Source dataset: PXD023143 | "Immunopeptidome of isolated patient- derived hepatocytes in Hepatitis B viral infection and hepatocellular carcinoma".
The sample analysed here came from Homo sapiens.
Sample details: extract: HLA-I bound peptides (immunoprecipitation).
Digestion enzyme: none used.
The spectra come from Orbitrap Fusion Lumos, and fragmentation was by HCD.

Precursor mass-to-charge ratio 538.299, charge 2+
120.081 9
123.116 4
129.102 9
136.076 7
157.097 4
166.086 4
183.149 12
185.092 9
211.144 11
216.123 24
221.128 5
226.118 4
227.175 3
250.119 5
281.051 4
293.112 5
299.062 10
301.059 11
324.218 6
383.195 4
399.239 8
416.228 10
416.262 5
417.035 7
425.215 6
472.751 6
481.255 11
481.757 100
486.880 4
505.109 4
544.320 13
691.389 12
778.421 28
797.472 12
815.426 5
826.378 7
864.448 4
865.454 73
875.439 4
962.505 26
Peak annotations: {"y3": 416.26, "y4": 544.32, "y5": 691.39, "y6": 778.42, "y7": 865.45, "y8": 962.51, "y8²⁺": 481.76, "b2": 211.14, "b8²⁺": 472.75, "y3-NH3": 399.24, "a2": 183.15, "internal PS-CO": 157.10, "internal PS": 185.09, "imm F": 120.08}
Assignment: LPSSFQQRL, probability 99%
Mods: none
Formula: C48H78N14O14
Calculated mass: 1074.5822 Da
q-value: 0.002
Measured neutral mass: 1074.583 Da
Order taken from the database: Q7-R8